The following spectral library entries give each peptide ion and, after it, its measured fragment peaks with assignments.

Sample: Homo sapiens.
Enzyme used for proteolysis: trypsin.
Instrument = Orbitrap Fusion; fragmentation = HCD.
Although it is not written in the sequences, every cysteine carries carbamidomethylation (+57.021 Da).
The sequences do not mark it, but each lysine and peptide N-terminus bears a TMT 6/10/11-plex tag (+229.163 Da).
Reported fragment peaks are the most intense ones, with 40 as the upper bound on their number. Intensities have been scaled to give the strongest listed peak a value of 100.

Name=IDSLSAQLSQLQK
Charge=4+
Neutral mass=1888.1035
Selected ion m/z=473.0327
MZ, norm. int. [%], Ion
159.08, 13, int(SA)
197.13, 13, 
198.09, 7, int(SQ-H2O)
200.10, 22, int(AQ)
214.15, 9, 
216.10, 18, int(SQ)
225.12, 7, 
226.27, 27, 
230.17, 30, tag ion
243.67, 10, 
244.16, 8, y2-NH3++
272.67, 10, 
287.13, 10, int(SAQ)
311.17, 13, int(QLS-H2O)
312.15, 6, 
329.18, 8, int(QLS)
343.26, 11, b1
364.22, 8, 
376.28, 89, y1
385.73, 10, 
399.73, 7, 
400.23, 12, 
458.28, 56, b2
486.32, 8, y2-H2O
487.31, 33, y2-NH3
504.33, 72, y2
517.32, 14, a3
527.30, 16, b3-H2O
528.31, 11, 
545.31, 100, b3
617.42, 32, y3
630.40, 9, a4
658.40, 35, b4
727.42, 25, b5-H2O
745.44, 19, 
746.44, 8, 
798.46, 10, b6-H2O
816.48, 12, 
832.51, 23, y5
944.53, 19, b7
$$$$
Confidence in the match: 0.99

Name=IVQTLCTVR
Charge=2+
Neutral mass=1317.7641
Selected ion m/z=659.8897
MZ, norm. int. [%], Ion
120.08, 62, 
133.04, 29, imm. C(cam)
158.09, 7, y1-NH3
175.12, 31, y1
186.09, 10, 
226.28, 13, 
230.17, 100, tag ion
315.26, 16, a1
331.22, 10, 
343.25, 19, b1
376.27, 35, 
411.19, 11, 
442.32, 10, b2
456.70, 8, 
478.29, 19, 
519.30, 16, 
547.29, 48, 
561.35, 32, 
570.38, 9, b3
610.32, 7, 
632.39, 24, 
638.31, 14, 
639.33, 9, 
671.42, 16, b4
752.36, 18, 
784.52, 9, b5
817.47, 11, 
821.37, 13, 
822.39, 12, 
877.45, 10, y7
884.40, 13, 
885.39, 11, 
912.39, 16, 
976.52, 25, y8
1031.46, 7, 
1032.47, 9, 
1060.46, 8, 
1089.62, 10, 
1160.65, 14, 
1161.64, 28, 
$$$$
Confidence in the match: 0.99

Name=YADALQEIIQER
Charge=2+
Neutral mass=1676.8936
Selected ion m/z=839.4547
MZ, norm. int. [%], Ion
158.09, 10, y1-NH3
175.12, 52, y1
226.26, 16, 
226.29, 11, 
230.17, 100, tag ion
242.15, 11, int(LQ)
248.18, 8, 
258.11, 18, int(QE)
304.16, 9, y2
365.24, 19, a1
371.19, 12, int(LQE)
382.21, 9, 
393.23, 29, b1
397.18, 9, 
398.17, 8, 
415.19, 8, y3-NH3
442.23, 8, int(ALQE)
464.27, 12, b2
545.30, 14, y4
579.30, 59, b3
650.33, 44, b4
655.33, 9, 
658.39, 19, y5
763.42, 32, b5
787.43, 9, y6
891.48, 22, b6
915.49, 10, y7
1020.52, 53, b7
1028.57, 10, y8
1099.61, 69, y9
1133.61, 20, b8
1214.64, 14, y10
1246.68, 8, b9
1285.67, 33, y11
1286.65, 14, 
1448.73, 20, 
1503.75, 14, 
1519.78, 24, 
1520.77, 58, 
1523.78, 32, 
$$$$
Confidence in the match: 0.99

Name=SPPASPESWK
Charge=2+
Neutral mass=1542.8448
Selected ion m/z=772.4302
MZ, norm. int. [%], Ion
136.08, 8, 
169.10, 7, int(PA)
173.15, 8, 
175.12, 13, 
175.16, 8, 
188.16, 7, 
195.11, 5, int(PP)
226.26, 5, 
230.17, 100, tag ion
248.18, 13, 
256.13, 7, int(PAS)
266.15, 6, int(PPA)
287.19, 7, 
288.20, 6, 
289.21, 28, a1
317.20, 49, b1
353.18, 11, int(PPAS)
376.28, 22, y1
384.24, 5, 
460.29, 5, 
562.36, 13, y2
565.81, 6, y8++
582.35, 8, b4
614.33, 38, y9++
641.38, 5, a5
649.39, 18, y3
669.38, 13, b5
711.90, 7, 
778.43, 5, y4
875.48, 45, y5
962.52, 17, y6
1033.56, 10, y7
1070.53, 8, 
1073.55, 5, 
1085.55, 5, 
1130.60, 25, y8
1227.66, 38, y9
1385.71, 14, 
1386.71, 18, 
1387.72, 23, 
$$$$
Confidence in the match: 0.99

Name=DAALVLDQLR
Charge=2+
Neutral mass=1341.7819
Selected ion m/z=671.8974
MZ, norm. int. [%], Ion
120.08, 15, 
136.08, 13, 
158.09, 29, y1-NH3
159.09, 8, 
175.12, 87, y1
186.15, 9, 
188.16, 12, 
226.28, 47, 
229.12, 10, int(LD)
230.17, 71, tag ion
244.09, 11, int(DQ)
248.18, 29, 
256.17, 8, int(AAL)
271.18, 12, y2-NH3
273.21, 17, 
345.20, 51, b1
357.17, 13, int(LDQ)
376.28, 16, 
381.22, 12, 
388.24, 16, a2
398.25, 11, y3-H2O
399.23, 12, y3-NH3
416.26, 100, y3
459.27, 8, a3
487.27, 66, b3
489.36, 9, 
531.28, 9, y4
600.35, 97, b4
644.37, 14, y5
699.42, 77, b5
743.44, 15, y6
812.51, 17, b6
856.52, 10, y7
927.54, 62, b7
998.59, 47, y9
1055.59, 9, b8
1113.62, 11, 
1169.64, 9, 
1184.65, 17, 
1185.66, 50, 
$$$$
Confidence in the match: 0.99